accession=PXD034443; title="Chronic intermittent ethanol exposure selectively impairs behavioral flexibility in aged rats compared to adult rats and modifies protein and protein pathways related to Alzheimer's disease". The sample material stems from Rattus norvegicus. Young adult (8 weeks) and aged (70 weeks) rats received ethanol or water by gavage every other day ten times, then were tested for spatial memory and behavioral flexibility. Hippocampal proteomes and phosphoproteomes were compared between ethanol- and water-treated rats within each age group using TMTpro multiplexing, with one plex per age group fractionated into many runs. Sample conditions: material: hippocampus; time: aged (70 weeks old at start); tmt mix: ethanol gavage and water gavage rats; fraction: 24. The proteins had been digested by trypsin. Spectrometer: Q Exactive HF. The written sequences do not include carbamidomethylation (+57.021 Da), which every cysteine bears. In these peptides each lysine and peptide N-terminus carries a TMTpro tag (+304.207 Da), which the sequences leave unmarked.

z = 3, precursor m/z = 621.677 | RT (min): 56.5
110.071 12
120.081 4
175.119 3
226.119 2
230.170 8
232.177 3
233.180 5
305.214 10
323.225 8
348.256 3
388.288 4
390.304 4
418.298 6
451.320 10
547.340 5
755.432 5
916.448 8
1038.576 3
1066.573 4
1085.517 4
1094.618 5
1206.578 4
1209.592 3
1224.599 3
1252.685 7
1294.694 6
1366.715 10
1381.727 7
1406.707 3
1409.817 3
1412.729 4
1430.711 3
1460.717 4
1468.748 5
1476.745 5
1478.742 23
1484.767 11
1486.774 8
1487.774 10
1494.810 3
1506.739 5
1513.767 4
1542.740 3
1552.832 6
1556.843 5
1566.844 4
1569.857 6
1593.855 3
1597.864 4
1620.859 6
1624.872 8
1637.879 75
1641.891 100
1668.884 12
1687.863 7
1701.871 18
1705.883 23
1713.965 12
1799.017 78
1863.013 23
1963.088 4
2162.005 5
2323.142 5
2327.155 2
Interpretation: none found
Precursor neutral mass: 1862.009 Da